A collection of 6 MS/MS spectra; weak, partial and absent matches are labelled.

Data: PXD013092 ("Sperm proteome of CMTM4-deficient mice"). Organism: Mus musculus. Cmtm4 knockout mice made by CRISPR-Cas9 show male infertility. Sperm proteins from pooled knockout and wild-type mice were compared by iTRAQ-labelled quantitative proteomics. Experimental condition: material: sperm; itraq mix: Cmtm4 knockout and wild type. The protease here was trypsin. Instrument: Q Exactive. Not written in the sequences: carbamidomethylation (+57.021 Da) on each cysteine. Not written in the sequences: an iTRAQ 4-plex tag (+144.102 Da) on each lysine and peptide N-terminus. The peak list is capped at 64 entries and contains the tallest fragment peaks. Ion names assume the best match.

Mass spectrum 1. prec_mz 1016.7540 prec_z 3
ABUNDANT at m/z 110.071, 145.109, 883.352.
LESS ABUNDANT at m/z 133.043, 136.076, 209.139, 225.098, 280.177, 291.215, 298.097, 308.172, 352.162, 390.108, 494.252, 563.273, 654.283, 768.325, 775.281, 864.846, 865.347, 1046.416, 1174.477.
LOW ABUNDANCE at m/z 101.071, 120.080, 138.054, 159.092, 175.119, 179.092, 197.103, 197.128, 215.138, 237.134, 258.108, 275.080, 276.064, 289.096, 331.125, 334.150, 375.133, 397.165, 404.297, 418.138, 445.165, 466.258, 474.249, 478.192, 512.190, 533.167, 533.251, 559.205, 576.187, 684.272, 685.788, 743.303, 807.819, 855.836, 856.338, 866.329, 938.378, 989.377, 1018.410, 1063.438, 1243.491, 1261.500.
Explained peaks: b1 308.172, b2 494.252, b3 654.283, b4 768.325, b5 883.352, b6 1046.416, b7 1174.477, b8 1261.500, b10++ 743.303, b11++ 807.819, b12++ 864.846, b13++ 938.378, b5-H2O 865.347, b5-NH3 866.329, b8-H2O 1243.491, b12-H2O++ 855.836, b12-NH3++ 856.338, a1 280.177, a2 466.258, int SH-CO 197.103, int HV-CO 209.139, int SH 225.098, int HV 237.134, int QE 258.108, int CN 275.080, int DC 276.064, int CQ 289.096, int CH 298.097, int SEN 331.125, int HVD 352.162, int VDC 375.133, int CND 390.108, int CHV 397.165, int CQE 418.138, int FCH 445.165, int SENF 478.192, int CHVD 512.190, int DCQE 533.167, int NFCH 559.205, int WCND 576.187, immonium Q 101.071, immonium H 110.071, immonium F 120.080, immonium C(cam) 133.043, immonium Y 136.076, immonium W 159.092, whole tag 145.109
Interpretation: YWCNDYQSHSENFCHVDCQELL, 0.99
Modifications: only the fixed ones
Molecular formula: C128[13C]3H182N35[15N]O43S3
Backbone bonds with an ion: 12 of 21
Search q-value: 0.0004
Measured neutral mass: 3047.240 Da
Cleavage: one end was not made by the enzyme
Order taken from the database: H9-S10, C14-L22

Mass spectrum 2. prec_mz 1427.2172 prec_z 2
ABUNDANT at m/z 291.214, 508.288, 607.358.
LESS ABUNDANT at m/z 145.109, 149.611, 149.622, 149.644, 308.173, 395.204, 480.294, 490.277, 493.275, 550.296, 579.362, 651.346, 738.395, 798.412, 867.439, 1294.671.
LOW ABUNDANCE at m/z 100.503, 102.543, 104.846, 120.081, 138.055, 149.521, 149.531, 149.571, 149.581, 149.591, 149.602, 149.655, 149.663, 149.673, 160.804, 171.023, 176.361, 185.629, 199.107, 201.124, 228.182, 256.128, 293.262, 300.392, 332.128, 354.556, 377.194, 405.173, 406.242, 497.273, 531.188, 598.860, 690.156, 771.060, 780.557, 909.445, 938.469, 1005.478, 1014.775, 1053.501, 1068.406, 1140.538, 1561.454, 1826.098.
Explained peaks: y1 291.214, y2 406.242, y3 493.275, y4 550.296, y5 651.346, y6 798.412, y11 1294.671, b1 308.173, b2 395.204, b3 508.288, b4 607.358, b5 738.395, b6 867.439, b7 938.469, b8 1053.501, b9 1140.538, y7-NH3 909.445, b2-H2O 377.194, b3-H2O 490.277, a3 480.294, a4 579.362, int PT 199.107, int SL 201.124, int PTG 256.128, int MEA 332.128, int PTGLQ 497.273, immonium F 120.081, whole tag 145.109
Interpretation: YSLVMEADSGTFLPTGLQFTGSDK as its M+1 isotope, 0.99
Modifications: only the fixed ones
Molecular formula: C122[13C]6H198N28[15N]2O41S
Backbone bonds with an ion: 16 of 23
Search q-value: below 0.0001
Measured neutral mass: 2852.420 Da (M+1 peak)
Order taken from the database: G10-L13, P14-Q18

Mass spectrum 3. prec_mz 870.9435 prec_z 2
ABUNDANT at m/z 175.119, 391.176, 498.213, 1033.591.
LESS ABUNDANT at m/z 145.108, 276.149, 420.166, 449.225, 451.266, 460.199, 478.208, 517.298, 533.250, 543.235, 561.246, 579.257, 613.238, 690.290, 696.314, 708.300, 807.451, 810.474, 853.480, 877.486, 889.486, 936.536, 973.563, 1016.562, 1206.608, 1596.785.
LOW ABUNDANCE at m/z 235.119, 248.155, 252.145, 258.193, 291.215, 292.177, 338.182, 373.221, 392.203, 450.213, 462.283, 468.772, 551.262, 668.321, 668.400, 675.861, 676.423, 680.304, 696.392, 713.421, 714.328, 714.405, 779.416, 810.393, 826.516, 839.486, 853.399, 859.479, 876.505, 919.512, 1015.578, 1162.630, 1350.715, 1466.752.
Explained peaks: y4 676.423, y5 839.486, y6 936.536, y6++ 468.772, y7 1033.591, y7++ 517.298, y8 1162.630, y10 1350.715, y10++ 675.861, b1 276.149, b2 391.176, b3 478.208, b4 579.257, b5 708.300, y6-NH3 919.512, y7-H2O 1015.578, y7-NH3 1016.562, b3-H2O 460.199, b4-H2O 561.246, b5-H2O 690.290, a1 248.155, a3 450.213, a4 551.262, a5 680.304, whole tag 145.108
Interpretation: MDSTEPPYSQKR(me), 0.30
Measured neutral mass: 1739.872 Da

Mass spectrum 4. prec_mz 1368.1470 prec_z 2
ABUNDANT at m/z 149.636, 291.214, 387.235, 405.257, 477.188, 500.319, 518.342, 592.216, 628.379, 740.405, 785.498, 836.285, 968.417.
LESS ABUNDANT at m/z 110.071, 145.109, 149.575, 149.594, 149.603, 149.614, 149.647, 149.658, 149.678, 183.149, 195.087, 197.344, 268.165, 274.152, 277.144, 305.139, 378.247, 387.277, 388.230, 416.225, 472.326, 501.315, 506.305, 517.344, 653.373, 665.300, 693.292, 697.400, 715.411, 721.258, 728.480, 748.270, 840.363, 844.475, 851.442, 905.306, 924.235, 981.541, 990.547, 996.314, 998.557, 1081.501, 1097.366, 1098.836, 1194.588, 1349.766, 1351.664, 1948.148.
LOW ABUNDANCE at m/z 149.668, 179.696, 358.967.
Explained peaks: y1 291.214, y2 405.257, y3 518.342, y5 728.480, y6 785.498, b1 305.139, b3 477.188, b4 592.216, b5 721.258, b6 836.285, b7 996.314, b12++ 748.270, y2-NH3 388.230, y3-NH3 501.315, a1 277.144, int GH 195.087, int GPI 268.165, immonium H 110.071, whole tag 145.109
Interpretation: CGDDEDCFTGHGVAQGVGPIINK as its M+1 isotope, 0.98
Modifications: only the fixed ones
Molecular formula: C109[13C]6H180N32[15N]2O39S2
Backbone bonds with an ion: 12 of 22
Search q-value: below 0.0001
Measured neutral mass: 2734.279 Da (M+1 peak)
Order taken from the database: G2-D3, F8-G12, V13-V17, P19-I20

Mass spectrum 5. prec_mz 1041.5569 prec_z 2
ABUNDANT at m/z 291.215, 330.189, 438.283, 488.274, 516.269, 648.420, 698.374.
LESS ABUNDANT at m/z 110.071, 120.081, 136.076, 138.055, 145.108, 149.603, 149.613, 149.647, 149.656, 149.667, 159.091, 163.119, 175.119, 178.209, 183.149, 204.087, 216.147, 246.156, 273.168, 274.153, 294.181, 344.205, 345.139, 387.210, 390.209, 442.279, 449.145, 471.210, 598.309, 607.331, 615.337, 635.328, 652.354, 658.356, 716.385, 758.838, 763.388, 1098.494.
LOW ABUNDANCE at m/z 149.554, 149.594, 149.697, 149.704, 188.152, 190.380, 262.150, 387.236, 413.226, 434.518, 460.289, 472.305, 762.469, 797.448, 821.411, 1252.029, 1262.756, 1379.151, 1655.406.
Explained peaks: y1 291.215, y2 438.283, y4 648.420, y5 762.469, b1 216.147, b2 330.189, b3 516.269, b4 615.337, b5 716.385, b4-NH3 598.309, b5-H2O 698.374, b6-H2O 797.448, a1 188.152, a3 488.274, int CSSN 449.145, immonium F 120.081, immonium W 159.091, whole tag 145.108
Interpretation: ANWVTVGICSSNPIFK as its M+1 isotope, 0.99
Modifications: only the fixed ones
Molecular formula: C89[13C]6H149N23[15N]2O25S
Backbone bonds with an ion: 9 of 15
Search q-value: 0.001
Measured neutral mass: 2081.099 Da (M+1 peak)
Order taken from the database: V6-S11, P13-I14

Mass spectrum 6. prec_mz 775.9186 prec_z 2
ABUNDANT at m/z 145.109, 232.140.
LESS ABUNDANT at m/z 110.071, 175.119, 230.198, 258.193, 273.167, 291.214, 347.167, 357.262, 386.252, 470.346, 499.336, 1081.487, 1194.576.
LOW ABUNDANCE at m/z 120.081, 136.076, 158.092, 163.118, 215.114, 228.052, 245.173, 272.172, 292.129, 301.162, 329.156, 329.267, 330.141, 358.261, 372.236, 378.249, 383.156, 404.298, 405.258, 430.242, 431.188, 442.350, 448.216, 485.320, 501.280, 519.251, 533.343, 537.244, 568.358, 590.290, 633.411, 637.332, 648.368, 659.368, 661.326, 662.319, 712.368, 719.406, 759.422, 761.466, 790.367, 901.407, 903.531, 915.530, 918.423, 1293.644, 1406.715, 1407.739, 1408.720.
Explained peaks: y1 175.119, y2 232.140, y3 347.167, y4 448.216, y5 519.251, y6 590.290, y7 661.326, y8 790.367, y9 918.423, y10 1081.487, y11 1194.576, y12 1293.644, b1 258.193, b2 357.262, b3 470.346, b4 633.411, b5 761.466, y1-NH3 158.092, y2-NH3 215.114, y3-H2O 329.156, y3-NH3 330.141, y4-NH3 431.188, y9-NH3 901.407, a1 230.198, a2 329.267, a3 442.350, int YQ 292.129, immonium Y 136.076, whole tag 145.109
Interpretation: LVLYQEAAATN(deam)GR, 0.99
Modifications: deamidation on N11
Molecular formula: C65[13C]3H111N18[15N]O22
Backbone bonds with an ion: 12 of 12
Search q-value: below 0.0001
Measured neutral mass: 1549.823 Da
Order taken from the database: none